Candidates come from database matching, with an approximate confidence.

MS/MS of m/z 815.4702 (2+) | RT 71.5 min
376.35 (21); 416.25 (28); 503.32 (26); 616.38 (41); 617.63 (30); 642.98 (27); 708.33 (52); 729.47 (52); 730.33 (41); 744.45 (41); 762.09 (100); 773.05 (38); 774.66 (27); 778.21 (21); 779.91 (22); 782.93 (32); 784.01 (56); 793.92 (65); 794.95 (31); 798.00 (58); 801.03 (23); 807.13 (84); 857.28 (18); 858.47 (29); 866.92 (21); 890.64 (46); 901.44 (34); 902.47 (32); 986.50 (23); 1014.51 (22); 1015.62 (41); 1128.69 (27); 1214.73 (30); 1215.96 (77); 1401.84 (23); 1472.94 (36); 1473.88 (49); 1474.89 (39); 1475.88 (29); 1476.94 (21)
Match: (tmt)-WSLLQQQK(ac)TAR [confident]
Modifications: a TMT 6/10/11-plex tag on the N-terminus and acetylation on K8
Elemental formula: C70[13C]4H121N20[15N]O20
Theoretical neutral mass: 1628.9201 Da
Protein match: Keratin, type II cytoskeletal 8 (KRT8, P05787)
Location: 123-133
Organism: Homo sapiens
Marked peaks:
729.47	b(4)
616.38	b(3)
901.44	y(7)
1214.73	y(10)
416.25	b(1)
503.32	b(2)
1014.51	y(8)

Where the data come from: organism=Homo sapiens. Sample details: material: cells; health: high grade serous ovarian cancer; extract: acetyl-lysine peptide enrichment (acetylome); multiplexed conditions: cell line pairs (platinum-sensitive and resistant), carboplatin 8 h, 24 h or vehicle, plus bridge channel. Digestion was done with trypsin. The instrument was Orbitrap Fusion, and the fragmentation method was CID. The fragment scans are low resolution (about ±0.5 m/z).